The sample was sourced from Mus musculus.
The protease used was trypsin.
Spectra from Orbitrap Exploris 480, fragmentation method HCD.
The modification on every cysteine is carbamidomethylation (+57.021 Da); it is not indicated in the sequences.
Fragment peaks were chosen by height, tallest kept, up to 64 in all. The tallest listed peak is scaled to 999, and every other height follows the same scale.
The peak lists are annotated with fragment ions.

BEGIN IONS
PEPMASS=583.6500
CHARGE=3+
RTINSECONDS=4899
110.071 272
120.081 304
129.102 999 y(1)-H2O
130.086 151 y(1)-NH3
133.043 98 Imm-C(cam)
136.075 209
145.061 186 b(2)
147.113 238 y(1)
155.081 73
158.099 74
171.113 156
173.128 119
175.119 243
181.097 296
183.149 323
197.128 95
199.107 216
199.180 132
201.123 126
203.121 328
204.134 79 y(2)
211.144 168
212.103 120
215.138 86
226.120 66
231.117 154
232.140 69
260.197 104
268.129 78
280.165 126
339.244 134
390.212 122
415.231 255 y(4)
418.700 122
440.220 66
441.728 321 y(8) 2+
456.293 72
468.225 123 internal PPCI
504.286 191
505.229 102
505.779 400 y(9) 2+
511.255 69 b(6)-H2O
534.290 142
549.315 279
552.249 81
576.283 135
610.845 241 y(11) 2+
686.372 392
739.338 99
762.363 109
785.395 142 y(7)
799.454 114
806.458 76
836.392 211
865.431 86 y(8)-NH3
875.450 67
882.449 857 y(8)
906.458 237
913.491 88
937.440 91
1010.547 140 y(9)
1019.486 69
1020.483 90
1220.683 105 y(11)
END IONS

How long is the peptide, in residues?
It has 17 residues.

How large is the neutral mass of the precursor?
1747.928 Da, which is the difference m/z − 1.00728 multiplied by 3.

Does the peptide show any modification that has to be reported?
Modifications to report: none.

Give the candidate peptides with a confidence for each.
SGSPTVPIKPPCIPNGK
Probability correct: 99%

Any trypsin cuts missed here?
It has none.

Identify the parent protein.
Calcium/calmodulin-dependent protein kinase type II subunit delta (Camk2d, Q6PHZ2), residues 470 to 486.

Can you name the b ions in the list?
b2.